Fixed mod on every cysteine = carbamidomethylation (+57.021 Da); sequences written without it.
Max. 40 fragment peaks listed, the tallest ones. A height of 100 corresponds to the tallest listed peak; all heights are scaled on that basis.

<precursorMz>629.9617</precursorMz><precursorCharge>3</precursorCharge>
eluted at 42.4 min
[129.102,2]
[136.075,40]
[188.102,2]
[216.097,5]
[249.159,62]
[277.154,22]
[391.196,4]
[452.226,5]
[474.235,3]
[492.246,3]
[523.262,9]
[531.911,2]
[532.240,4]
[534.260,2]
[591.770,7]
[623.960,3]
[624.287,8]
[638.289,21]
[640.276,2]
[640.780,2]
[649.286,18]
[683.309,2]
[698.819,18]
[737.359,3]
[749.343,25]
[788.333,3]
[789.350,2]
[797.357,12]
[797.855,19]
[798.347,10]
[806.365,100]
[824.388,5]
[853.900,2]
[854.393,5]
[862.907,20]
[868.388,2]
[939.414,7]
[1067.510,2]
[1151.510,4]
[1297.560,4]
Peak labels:
- imm. Y, 136.075
- NT-CO internal, 188.102
- NT internal, 216.097
- a2+, 249.159
- b2+, 277.154
- b3+, 391.196
- y3+, 452.226
- b4-H2O+, 474.235
- b4+, 492.246
- y4+, 523.262
- y9++, 534.260
- y10++, 591.770
- prec-H2O+++, 623.960
- prec-NH3+++, 624.287
- y5+, 638.289
- y11-H2O++, 640.276
- y11-H2O++ iso1, 640.780
- y11++, 649.286
- b12++, 683.309
- y12++, 698.819
- y6+, 737.359
- y13++, 749.343
- y14-H2O++, 797.357
- y14-NH3++, 797.855
- y14++, 806.365
- y7+, 824.388
- y15-H2O++, 853.900
- y15-NH3++, 854.393
- y15++, 862.907
- y8+, 939.414
- y9+, 1067.510
- b10+, 1151.510
- y11+, 1297.560
Hits:
#1 YLNTVDDKDSVDAYNR, probability 0.99
Modifications: none
Intensity explained: 95%
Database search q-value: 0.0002
Protein: Pre-mRNA-splicing factor cwf11 (cwf11, O94508)
Neutral mass: 1886.863 Da
Residues the ladder does not order: Y14-R16

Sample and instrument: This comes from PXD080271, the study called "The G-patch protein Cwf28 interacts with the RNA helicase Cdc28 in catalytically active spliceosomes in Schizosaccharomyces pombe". Taxonomy: Schizosaccharomyces pombe. Enzyme used for proteolysis: trypsin. Instrument used: LTQ Orbitrap Elite. Fragmentation used: HCD.